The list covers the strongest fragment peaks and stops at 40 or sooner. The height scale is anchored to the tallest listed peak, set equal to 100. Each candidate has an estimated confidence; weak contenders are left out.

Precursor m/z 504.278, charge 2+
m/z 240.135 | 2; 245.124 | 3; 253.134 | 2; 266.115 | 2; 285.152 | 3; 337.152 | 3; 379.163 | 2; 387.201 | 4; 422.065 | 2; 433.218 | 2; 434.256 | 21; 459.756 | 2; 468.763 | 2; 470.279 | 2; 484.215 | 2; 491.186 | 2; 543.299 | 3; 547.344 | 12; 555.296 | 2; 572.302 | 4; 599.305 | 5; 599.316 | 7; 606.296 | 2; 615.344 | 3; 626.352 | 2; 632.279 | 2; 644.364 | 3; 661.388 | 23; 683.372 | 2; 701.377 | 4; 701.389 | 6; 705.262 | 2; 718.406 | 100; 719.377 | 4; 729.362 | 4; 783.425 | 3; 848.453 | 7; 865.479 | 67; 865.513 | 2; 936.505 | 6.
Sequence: AAFGNLSSLK
Confidence in the match: secure, 99%
Formula: C45H74N12O14; Intensity explained: 75%; Cleavages seen: 6 of 9; Residues whose order the peaks leave open: S7-K10
Interpreted peaks: y4 434.26, y5 547.34, y6 661.39, y7 718.41, y8 865.48, y9 936.51, y9(2+) 468.76, y6-NH3 644.36, y7-NH3 701.39, y8-NH3 848.45, y9-H2O(2+) 459.76

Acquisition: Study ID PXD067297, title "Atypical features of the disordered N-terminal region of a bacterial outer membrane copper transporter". In terms of species, the sample is from Caulobacter vibrioides NA1000. Recorded for this sample: strain: NA1000; medium: PYE. Protein digestion was performed with trypsin. Acquisition instrument: timsTOF Pro.